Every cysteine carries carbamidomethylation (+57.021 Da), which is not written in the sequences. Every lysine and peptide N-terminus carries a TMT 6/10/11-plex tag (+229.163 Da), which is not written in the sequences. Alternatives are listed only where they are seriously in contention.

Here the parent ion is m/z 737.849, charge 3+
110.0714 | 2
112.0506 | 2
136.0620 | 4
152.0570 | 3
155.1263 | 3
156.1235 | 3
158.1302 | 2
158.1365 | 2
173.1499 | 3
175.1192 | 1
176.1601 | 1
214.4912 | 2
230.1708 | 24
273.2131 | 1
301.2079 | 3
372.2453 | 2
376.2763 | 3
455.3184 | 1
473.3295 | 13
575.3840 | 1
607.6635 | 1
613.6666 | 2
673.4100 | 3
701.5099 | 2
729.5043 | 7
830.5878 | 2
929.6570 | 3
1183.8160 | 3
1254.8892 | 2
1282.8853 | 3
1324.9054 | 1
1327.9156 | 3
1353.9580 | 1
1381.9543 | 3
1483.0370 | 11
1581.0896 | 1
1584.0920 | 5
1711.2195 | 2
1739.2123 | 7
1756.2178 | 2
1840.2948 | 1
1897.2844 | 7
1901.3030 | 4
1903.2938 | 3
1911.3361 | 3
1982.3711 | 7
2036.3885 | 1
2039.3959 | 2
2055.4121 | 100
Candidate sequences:
1. AAKPKVVKPK, probability 99%
Chemical formula: C90[13C]20H192N19[15N]5O21
Intensity explained: 36%
Backbone bonds with an ion: 8 of 9
From protein: Histone H1.2 (H1-2, P16403)
Organism: Homo sapiens
Observed mass: 2210.525 Da
Identified fragments: y1 +K 376.28; y2 +P 473.33; y3 +K 830.59; y4 +V 929.66; y7 +PKV 1483.04; y8 +K 1840.29; y9 +A 1911.34; b1 +A 301.21; b2 +A 372.25; b3 +K 729.50; b5 +PK 1183.82; b6 +V 1282.89; b7 +V 1381.95; b8 +K 1739.21; y2-18 455.32; a1 273.21; a3 701.51; a6 1254.89; a7 1353.96; a8 1711.22; tag ion 230.17

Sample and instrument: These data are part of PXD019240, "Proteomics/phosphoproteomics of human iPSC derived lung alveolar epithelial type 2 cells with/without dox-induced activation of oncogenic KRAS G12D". Sample organism: Homo sapiens. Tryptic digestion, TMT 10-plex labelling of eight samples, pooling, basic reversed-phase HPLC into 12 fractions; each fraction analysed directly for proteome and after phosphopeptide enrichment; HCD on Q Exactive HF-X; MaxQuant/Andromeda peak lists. Recorded for this sample: strain: iPSC line with NKX2-1 GFP and SFTPC tdTomato reporters; material: iPSC-derived alveolar epithelial type 2 cells; genotype: doxycycline-inducible KRAS G12D in AAVS1; extract: phosphopeptide enrichment; tmt mix: doxycycline vs vehicle. Cleavage enzyme: trypsin. Mass spectrometer: Q Exactive HF-X. The peak lists were processed by MaxQuant, which moves fragments of known charge to their 1+ m/z.